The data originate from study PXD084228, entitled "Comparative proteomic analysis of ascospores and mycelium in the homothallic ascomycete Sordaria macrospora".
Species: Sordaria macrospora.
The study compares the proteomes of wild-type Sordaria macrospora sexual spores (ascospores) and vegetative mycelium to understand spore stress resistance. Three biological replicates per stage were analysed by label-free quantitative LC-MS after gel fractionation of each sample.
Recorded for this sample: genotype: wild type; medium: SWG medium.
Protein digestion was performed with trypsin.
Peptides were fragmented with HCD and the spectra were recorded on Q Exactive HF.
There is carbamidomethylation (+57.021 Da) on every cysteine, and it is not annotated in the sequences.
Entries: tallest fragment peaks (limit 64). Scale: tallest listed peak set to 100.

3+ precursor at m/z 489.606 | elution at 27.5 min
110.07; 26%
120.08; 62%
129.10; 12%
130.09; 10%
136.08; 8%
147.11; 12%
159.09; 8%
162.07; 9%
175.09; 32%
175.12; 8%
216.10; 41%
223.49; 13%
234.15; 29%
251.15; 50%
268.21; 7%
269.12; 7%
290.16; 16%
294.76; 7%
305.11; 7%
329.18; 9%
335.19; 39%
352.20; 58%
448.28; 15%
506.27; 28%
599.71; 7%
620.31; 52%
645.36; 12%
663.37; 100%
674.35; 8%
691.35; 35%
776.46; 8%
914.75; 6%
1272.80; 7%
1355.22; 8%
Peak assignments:
147.11	y1
234.15	y2
335.19	y3
448.28	y4
663.37	y6
776.46	y7
251.15	b2
352.20	b3
506.27	b5
620.31	b6
691.35	b7
129.10	y1-H2O
130.09	y1-NH3
159.09	y3-H2O++
645.36	y6-H2O
216.10	internal SQ
269.12	internal PGN
329.18	internal LSQ
110.07	imm H
Possible identities: {"HLTPGNALSQITSK": 0.99}
Formula: C63H107N19O21
Calculated mass: 1465.7889 Da
Cleavages seen: 10 of 13
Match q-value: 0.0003
Stretches of unproven order: H1-L2, P4-G5, S9-Q10